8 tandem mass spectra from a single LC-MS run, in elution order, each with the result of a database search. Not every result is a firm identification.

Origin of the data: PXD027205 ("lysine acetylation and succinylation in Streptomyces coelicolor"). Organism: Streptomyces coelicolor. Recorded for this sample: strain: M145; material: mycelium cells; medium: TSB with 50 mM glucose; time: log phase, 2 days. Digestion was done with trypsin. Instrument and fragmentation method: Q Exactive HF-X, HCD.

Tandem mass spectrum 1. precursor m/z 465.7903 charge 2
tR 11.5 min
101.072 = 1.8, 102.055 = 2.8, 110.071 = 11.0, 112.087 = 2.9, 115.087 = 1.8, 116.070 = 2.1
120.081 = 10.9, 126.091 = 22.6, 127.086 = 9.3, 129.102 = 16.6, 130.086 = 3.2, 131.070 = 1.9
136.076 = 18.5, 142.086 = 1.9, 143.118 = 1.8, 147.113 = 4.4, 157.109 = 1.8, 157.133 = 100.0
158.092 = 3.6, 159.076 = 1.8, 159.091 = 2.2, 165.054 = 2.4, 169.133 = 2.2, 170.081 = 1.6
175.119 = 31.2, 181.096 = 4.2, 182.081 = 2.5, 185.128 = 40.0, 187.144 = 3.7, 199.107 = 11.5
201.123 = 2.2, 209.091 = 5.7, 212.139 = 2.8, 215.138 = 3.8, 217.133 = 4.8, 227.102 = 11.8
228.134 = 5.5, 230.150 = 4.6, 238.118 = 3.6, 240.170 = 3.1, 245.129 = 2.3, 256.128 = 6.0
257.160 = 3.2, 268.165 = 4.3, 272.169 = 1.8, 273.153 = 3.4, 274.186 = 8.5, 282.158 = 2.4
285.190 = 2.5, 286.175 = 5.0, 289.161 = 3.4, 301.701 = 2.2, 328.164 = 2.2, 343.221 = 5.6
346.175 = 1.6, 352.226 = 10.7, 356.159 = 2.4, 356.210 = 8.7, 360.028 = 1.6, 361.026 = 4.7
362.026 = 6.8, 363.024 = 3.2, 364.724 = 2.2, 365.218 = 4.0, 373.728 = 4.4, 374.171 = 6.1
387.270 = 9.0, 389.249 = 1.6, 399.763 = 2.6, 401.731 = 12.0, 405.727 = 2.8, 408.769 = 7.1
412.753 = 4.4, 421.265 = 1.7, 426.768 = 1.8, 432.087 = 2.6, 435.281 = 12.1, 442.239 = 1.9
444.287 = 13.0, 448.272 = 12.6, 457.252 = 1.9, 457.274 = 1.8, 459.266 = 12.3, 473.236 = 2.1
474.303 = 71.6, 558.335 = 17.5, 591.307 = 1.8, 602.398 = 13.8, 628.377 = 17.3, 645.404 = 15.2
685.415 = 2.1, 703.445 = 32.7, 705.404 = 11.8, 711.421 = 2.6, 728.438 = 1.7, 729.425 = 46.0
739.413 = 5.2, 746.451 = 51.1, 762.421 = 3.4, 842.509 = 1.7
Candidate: ALTK[+43.0058]SLVR, 0.90
Mass error: +0.2 ppm; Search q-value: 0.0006; Protein's organism: Streptomyces coelicolor; Order not fixed by the main ion series: A1-L2
Ions assigned: a2 (157.13), y4 (474.30), y6 (746.45), y6-17 (729.43), b2 (185.13), y1 (175.12), y5-17 (628.38), y5 (645.40), y3 (387.27), y2 (274.19), b3 (286.18), y6^2+ (373.73), b3-18 (268.17), y6-17^2+ (365.22), int LT (215.14), int LT-28 (187.14), y1-17 (158.09), int TK[+43.0058] (273.15), y2-17 (257.16), immonium R-17 (112.09), y6-18^2+ (364.72), int SL (201.12), y1-18 (157.11), b4 (457.27), y7-18^2+ (421.27), y6-18 (728.44), y7-17 (842.51)

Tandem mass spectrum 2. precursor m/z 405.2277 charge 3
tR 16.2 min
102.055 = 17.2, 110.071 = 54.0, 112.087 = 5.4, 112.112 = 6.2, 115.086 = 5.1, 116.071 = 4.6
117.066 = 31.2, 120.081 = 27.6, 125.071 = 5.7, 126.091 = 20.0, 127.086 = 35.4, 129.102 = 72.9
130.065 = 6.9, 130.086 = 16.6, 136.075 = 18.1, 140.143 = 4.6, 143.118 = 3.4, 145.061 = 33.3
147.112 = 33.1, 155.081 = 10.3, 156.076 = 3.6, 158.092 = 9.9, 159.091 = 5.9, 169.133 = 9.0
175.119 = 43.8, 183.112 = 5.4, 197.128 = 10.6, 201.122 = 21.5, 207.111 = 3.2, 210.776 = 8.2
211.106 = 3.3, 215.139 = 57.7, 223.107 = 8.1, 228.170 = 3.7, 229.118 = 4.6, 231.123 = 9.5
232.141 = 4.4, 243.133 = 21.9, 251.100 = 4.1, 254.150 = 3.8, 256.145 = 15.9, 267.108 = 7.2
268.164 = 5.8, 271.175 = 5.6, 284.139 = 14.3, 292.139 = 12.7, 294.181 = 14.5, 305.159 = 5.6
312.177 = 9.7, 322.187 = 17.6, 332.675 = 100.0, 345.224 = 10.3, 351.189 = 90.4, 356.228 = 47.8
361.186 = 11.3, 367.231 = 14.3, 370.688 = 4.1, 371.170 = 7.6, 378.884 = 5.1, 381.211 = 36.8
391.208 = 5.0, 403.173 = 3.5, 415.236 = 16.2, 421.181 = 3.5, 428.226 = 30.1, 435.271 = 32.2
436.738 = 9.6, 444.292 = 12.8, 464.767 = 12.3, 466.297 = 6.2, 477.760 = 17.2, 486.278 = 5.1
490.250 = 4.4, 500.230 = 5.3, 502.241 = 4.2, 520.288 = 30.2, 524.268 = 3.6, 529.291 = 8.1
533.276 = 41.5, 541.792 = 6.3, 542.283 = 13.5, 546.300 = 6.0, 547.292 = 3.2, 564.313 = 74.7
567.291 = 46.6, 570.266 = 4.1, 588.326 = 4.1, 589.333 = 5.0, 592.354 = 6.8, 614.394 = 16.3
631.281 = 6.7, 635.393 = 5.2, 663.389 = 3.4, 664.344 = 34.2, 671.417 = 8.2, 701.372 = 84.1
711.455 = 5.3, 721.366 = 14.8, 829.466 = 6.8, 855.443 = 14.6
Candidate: LEVK[+43.0058]HEIFR, 0.50; or [+43.0058]-LEVKHEIFR, 0.30
Same sequence; the site is what is uncertain.
Ions assigned (first sequence): y5^2+ (351.19), y5 (701.37), y4 (564.31), a2 (215.14), immonium H (110.07), y1 (175.12), y3 (435.27), y6-17^2+ (428.23), immonium F (120.08), b2 (243.13), y2 (322.19), y7-17^2+ (477.76), immonium E (102.06), y6-17 (855.44), y8-17^2+ (542.28), y1-17 (158.09), y6^2+ (436.74), y8-18^2+ (541.79), y4-18 (546.30), y2-17 (305.16), immonium R-17 (112.09), y7^2+ (486.28), y4-17 (547.29)

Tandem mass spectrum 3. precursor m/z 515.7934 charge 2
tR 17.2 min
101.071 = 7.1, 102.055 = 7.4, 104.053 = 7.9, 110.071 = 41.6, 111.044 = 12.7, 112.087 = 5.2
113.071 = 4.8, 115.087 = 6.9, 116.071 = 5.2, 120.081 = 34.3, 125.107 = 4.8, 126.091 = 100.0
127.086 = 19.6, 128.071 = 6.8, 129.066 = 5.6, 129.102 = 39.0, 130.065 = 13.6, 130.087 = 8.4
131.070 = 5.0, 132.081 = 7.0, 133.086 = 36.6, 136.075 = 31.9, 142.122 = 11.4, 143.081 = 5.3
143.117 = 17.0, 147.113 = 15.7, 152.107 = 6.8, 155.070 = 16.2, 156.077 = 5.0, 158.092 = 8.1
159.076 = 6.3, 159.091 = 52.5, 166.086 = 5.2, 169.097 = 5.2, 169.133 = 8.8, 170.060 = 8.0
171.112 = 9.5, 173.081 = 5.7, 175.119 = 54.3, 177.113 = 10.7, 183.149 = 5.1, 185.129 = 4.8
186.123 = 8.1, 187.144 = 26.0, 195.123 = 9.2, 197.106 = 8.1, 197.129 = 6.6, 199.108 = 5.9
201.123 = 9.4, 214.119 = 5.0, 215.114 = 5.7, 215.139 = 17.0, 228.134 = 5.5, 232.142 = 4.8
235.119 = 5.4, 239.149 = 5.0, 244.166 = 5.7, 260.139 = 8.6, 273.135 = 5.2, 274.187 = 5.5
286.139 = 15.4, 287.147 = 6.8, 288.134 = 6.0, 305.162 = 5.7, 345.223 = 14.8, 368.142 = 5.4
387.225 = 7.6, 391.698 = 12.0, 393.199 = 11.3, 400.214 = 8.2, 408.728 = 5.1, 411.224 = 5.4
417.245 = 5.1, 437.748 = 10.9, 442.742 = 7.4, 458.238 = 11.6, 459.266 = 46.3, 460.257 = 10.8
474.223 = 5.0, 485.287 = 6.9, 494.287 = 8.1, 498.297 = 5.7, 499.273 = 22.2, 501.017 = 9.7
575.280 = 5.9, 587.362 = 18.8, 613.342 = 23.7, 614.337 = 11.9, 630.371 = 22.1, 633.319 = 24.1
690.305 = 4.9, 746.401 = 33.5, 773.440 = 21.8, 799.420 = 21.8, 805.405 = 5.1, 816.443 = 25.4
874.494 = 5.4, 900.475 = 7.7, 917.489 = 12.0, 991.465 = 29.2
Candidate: LTWK[+43.0058]NAVR, 0.90
Mass error: +0.3 ppm; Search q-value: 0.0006; Protein's organism: Streptomyces coelicolor; Order not fixed by the main ion series: none
Ions assigned: y1 (175.12), immonium W (159.09), y4 (459.27), a2 (187.14), y6 (816.44), y5-17 (613.34), y5 (630.37), y6-17 (799.42), b2 (215.14), y3 (345.22), y7 (917.49), y6-17^2+ (400.21), y1-17 (158.09), y7-17 (900.48), b2-18 (197.13), y2 (274.19), immonium R-17 (112.09), y6^2+ (408.73)

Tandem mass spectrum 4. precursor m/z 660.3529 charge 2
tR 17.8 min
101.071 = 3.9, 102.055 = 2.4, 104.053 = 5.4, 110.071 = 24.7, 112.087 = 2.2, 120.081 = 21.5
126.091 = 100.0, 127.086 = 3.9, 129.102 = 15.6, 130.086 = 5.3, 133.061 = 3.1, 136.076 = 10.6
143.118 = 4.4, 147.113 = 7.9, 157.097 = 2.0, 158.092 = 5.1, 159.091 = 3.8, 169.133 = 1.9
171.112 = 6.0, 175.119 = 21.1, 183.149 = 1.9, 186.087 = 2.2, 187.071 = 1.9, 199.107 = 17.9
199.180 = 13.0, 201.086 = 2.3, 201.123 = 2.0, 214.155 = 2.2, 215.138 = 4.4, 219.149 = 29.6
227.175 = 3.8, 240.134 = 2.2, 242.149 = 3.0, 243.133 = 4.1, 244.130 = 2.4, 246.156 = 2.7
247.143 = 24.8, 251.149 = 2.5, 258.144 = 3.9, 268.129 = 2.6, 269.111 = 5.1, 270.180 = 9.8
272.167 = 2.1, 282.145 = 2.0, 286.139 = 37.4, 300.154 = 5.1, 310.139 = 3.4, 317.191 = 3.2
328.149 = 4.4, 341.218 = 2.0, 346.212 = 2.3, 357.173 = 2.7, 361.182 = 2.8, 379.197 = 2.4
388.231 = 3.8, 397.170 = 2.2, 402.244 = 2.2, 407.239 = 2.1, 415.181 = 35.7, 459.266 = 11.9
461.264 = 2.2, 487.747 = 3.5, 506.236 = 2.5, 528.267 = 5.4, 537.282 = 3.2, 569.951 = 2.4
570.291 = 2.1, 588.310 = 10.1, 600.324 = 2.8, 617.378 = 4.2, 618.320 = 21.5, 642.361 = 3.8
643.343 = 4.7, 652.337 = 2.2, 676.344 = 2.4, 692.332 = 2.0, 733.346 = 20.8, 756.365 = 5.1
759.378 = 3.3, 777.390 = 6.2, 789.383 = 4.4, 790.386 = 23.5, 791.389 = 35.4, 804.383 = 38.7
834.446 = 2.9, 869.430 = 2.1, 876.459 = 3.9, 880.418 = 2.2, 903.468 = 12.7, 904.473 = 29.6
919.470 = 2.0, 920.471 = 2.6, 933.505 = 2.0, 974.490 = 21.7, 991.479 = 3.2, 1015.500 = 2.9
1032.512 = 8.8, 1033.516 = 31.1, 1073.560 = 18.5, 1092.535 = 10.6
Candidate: IITDVTK[+42.0106]AEMR picked at isotope +1, 0.50
Ions assigned: immonium K(ac)-17 (126.09), y1 (175.12), a2 (199.18), y9 (1092.54), y6 (777.39), immonium M (104.05), y1-17 (158.09), immonium K(ac) (143.12), y7 (876.46), b2 (227.18), y6-18 (759.38), y8 (991.48), y4 (506.24), immonium E (102.06), y5 (676.34), immonium R-17 (112.09), b7^2+ (407.24)

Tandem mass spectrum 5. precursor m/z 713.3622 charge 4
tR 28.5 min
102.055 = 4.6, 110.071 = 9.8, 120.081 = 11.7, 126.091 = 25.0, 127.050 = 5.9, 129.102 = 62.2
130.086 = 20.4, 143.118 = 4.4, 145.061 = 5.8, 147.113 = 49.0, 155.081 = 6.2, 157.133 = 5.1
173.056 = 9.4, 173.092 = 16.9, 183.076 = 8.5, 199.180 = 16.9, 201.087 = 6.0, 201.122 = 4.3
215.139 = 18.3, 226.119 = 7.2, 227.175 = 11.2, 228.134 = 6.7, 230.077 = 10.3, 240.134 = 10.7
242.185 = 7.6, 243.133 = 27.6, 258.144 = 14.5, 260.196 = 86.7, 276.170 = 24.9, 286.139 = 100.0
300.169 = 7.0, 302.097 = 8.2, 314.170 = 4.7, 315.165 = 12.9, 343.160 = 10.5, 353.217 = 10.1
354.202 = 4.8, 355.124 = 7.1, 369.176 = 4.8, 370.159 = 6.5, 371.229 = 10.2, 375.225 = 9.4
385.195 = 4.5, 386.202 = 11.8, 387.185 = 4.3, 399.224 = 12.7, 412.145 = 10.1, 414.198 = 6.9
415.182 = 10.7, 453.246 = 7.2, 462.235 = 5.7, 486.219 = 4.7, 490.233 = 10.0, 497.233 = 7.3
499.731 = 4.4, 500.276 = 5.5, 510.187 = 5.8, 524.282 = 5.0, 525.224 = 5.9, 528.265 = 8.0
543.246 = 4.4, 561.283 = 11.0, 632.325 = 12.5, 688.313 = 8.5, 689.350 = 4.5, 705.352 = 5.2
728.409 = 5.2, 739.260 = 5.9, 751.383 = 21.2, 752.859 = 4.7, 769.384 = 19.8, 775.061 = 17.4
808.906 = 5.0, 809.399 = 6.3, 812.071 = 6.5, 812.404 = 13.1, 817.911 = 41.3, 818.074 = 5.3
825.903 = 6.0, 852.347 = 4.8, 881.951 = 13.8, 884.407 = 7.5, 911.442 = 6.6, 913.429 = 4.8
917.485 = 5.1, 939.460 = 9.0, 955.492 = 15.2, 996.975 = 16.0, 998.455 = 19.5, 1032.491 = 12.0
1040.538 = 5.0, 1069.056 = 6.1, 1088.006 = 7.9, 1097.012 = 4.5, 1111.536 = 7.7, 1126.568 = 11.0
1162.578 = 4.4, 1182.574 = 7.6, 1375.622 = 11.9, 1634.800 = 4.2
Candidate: GDLLEAN[+0.9840]GGIFKPQGK[+42.0106]AINDHAADDIK, 0.90
Mass error: +0.0 ppm; Protein's organism: Streptomyces coelicolor; Order not fixed by the main ion series: G1-D2, G9-I10, P13-Q14, G15-K16, A23-D24
Ions assigned: b3 (286.14), y2 (260.20), y1-18 (129.10), y1 (147.11), y15^2+ (817.91), int LE (243.13), immonium K(ac)-17 (126.09), int FK (276.17), y21^3+ (751.38), y1-17 (130.09), y7 (769.38), y9 (998.46), int LE-28 (215.14), y22^3+ (775.06), int EA-28 (173.09), int LL-28 (199.18), y17^2+ (955.49), a3 (258.14), y16^2+ (881.95), b4 (399.22), y6 (632.33), immonium F (120.08), int LL (227.18), y5 (561.28), y21^2+ (1126.57), int ADDI (415.18), int IND (343.16), int ND (230.08), a4 (371.23), immonium H (110.07), y3 (375.23), b2 (173.06), int EA-18 (183.08), int ADD (302.10), b5 (528.27), y10 (1111.54), y2-18 (242.19), y11 (1182.57), y8 (884.41), int PQGK[+42.0106] (453.25), int PQ (226.12), int AIND (414.20), int GK[+42.0106] (228.13), y15-17^2+ (809.40), y20^2+ (1069.06), int EA (201.09), a2 (145.06), y23^3+ (818.07), y13^2+ (705.35), y15-18^2+ (808.91), y19^2+ (1040.54), int PQGK[+42.0106]A (524.28), int LEA (314.17), immonium E (102.06), y7^2+ (385.20), immonium K(ac) (143.12), y9^2+ (499.73), y15 (1634.80)

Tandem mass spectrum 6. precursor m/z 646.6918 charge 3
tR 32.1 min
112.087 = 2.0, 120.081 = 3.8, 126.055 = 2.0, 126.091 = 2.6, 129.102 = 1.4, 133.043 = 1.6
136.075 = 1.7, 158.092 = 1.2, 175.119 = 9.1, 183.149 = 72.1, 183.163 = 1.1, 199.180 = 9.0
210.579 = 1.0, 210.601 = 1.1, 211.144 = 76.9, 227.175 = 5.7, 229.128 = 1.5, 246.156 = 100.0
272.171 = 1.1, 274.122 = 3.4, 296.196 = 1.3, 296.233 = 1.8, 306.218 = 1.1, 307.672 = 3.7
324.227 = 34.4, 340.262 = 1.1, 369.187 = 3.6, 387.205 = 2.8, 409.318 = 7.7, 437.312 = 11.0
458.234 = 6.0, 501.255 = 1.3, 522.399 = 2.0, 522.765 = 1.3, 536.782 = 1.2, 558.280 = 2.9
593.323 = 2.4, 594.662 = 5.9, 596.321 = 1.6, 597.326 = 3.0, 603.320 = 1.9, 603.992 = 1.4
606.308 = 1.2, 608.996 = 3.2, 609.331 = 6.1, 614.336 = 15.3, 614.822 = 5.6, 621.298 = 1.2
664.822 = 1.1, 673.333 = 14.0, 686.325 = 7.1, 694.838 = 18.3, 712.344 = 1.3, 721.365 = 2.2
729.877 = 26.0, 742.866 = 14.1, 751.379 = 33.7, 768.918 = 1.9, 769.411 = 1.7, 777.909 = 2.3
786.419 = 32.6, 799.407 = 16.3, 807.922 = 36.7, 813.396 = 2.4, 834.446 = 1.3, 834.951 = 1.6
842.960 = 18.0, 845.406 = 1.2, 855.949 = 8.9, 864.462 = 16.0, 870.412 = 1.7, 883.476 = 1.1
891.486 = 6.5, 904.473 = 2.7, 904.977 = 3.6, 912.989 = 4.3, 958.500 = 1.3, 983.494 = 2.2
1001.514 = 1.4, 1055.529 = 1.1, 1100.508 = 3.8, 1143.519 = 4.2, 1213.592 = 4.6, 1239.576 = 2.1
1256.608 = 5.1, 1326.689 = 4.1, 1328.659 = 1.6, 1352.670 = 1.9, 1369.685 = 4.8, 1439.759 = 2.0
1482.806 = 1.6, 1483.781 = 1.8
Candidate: LPIILC[+57.0215]INK[+43.0058]TDRPDAR, 0.90
Mass error: +1.0 ppm; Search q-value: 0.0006; Protein's organism: Streptomyces coelicolor; Order not fixed by the main ion series: K9-D11, P13-D14
Ions assigned: y2 (246.16), b2 (211.14), a2 (183.15), y13^2+ (807.92), b3 (324.23), y12^2+ (751.38), y11^2+ (694.84), y13-17^2+ (799.41), y14^2+ (864.46), y5 (614.34), y12-17^2+ (742.87), b4 (437.31), y1 (175.12), int II-28 (199.18), y14-17^2+ (855.95), a4 (409.32), y11-17^2+ (686.33), y15^3+ iso1 (609.33), y4 (458.23), int II (227.18), y10^2+ (614.82), y15^2+ (912.99), y5^2+ (307.67), int DRP (369.19), y15-17^2+ iso1 (904.98), int LC[+57.0215] (274.12), y15^3+ (609.00), y9^2+ (558.28), int ILC[+57.0215] (387.21), y15-17^2+ (904.47), y8-18 (983.49), immonium R-17 (112.09), a3 (296.23), immonium C(cam) (133.04), y5-18 (596.32), y2-17 (229.13), y8 (1001.51), y8^2+ (501.26), y10-17^2+ (606.31), y1-17 (158.09), b3-18 (306.22)

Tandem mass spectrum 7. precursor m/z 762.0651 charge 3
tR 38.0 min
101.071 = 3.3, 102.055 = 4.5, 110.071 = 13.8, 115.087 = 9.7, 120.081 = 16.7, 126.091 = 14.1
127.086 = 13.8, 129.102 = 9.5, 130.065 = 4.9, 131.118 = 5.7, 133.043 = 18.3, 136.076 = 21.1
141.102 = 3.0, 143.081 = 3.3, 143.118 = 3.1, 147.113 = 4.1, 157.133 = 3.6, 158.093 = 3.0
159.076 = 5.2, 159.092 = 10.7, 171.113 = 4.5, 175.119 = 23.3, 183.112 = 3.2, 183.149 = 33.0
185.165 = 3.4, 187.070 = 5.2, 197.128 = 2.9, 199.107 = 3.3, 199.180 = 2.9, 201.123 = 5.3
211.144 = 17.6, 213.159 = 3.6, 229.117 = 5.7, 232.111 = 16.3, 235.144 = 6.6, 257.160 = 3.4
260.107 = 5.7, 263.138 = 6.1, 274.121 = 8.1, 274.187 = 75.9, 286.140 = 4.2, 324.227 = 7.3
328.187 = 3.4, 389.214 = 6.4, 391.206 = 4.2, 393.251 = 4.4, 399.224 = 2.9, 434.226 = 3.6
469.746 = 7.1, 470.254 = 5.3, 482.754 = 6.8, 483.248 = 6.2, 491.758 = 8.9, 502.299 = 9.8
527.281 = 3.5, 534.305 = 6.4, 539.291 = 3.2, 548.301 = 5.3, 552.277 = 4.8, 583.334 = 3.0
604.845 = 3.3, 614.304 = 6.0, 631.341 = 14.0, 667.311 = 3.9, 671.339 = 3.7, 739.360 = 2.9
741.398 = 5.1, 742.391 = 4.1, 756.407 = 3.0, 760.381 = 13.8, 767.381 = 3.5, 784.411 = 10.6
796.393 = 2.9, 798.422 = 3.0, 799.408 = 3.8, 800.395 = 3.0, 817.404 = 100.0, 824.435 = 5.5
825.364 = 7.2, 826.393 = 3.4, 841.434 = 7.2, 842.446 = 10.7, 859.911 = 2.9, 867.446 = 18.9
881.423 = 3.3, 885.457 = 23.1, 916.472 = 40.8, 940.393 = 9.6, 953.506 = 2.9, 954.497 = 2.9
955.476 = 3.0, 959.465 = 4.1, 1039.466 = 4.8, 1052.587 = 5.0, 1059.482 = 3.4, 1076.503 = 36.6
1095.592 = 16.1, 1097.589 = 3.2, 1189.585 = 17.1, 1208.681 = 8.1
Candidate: AAYK[+43.0058]HGLTPILC[+57.0215]VGEELDVR, 0.90
Mass error: +2.3 ppm; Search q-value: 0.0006; Protein's organism: Streptomyces coelicolor; Order not fixed by the main ion series: Y3-H5, G6-L7
Ions assigned: y7 (817.40), y2 (274.19), y8 (916.47), y9 (1076.50), int PI-28 (183.15), y1 (175.12), b8 (885.46), immonium Y (136.08), b8-18 (867.45), immonium C(cam) (133.04), int PI (211.14), y10 (1189.59), int C[+57.0215]V-28 (232.11), b10 (1095.59), y5 (631.34), immonium H (110.07), y6 (760.38), b7 (784.41), y4 (502.30), a2 (115.09), b9^2+ (491.76), b11 (1208.68), int LC[+57.0215] (274.12), int PIL (324.23), b9-18^2+ (482.75), y3 (389.21), b9-17^2+ (483.25), b5 (614.30), int C[+57.0215]V (260.11), int LD (229.12), int LD-28 (201.12), b10^2+ (548.30), int GE (187.07), int GE-28 (159.08), int GL (171.11), immonium E (102.06), int VGE (286.14), b8-18^2+ (434.23), b7-17 (767.38), y2-17 (257.16), y9-17 (1059.48), int LDV (328.19), b2 (143.08), int TP (199.11), b11^2+ (604.85), b10-18^2+ (539.29), int GL-28 (143.12), y1-17 (158.09), y14-18^2+ (798.42)

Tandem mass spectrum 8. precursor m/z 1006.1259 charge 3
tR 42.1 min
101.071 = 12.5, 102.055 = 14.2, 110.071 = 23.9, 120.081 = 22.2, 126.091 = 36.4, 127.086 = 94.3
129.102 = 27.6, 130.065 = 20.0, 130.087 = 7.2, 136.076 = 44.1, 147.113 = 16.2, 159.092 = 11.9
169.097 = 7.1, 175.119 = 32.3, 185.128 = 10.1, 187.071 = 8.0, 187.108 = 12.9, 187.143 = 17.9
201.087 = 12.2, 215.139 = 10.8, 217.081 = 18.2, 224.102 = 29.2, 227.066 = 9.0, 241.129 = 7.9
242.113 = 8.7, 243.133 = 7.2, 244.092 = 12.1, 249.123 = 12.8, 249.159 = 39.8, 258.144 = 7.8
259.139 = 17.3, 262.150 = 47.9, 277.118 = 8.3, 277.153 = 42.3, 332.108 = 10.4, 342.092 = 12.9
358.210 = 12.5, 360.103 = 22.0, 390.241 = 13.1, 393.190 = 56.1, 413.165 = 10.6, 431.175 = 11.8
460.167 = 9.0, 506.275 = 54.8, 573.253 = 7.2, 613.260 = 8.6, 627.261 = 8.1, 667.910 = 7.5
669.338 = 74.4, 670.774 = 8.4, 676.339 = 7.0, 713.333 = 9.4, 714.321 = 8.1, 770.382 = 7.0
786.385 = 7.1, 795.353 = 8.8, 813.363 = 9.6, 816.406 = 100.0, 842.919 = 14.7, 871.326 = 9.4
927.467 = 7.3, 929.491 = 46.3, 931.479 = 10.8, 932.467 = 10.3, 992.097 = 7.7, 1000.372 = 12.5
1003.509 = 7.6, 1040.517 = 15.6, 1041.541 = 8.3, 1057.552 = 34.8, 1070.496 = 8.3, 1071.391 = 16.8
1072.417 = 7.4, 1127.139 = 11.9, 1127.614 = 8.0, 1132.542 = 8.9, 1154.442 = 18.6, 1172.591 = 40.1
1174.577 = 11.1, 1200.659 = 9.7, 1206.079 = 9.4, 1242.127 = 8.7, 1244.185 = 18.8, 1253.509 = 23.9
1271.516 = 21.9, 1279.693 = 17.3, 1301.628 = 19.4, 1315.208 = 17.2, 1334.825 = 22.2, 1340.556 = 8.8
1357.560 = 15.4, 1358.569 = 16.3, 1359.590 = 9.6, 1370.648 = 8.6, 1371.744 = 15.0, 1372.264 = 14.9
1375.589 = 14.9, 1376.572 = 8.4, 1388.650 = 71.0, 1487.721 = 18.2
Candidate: EDDVSMGHEATVSK[+42.0106]VSEDQLFYLMSR picked at isotope +1, 0.99
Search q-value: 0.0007; Protein's organism: Streptomyces coelicolor; Order not fixed by the main ion series: E1-D3, V4-H8, T11-V12
Ions assigned: y6 (816.41), y5 (669.34), y11 (1388.65), y3 (393.19), y4 (506.28), y2 (262.15), y7 (929.49), immonium Y (136.08), int YL (277.15), y9 (1172.59), int YL-28 (249.16), immonium K(ac)-17 (126.09), y8 (1057.55), y1 (175.12), immonium H (110.07), b12-18 (1253.51), immonium F (120.08), b3 (360.10), b12 (1271.52), y10 (1301.63), b11-18 (1154.44), a2 (217.08), y12 (1487.72), b10 (1071.39), b13 (1358.57), y8-17 (1040.52), a1 (102.06), int VS (187.11), b3-18 (342.09), b9 (1000.37), immonium Q (101.07), int EA (201.09), int DQ (244.09), int VSED (431.18), a3 (332.11), b8 (871.33), b2-18 (227.07), int SEDQ (460.17), y19-18^2+ (1132.54), b13-18 (1340.56), y11-18 (1370.65), b13-18^2+ (670.77), b12-18^2+ (627.26), int SK[+42.0106] (258.14), int VS-18 (169.10)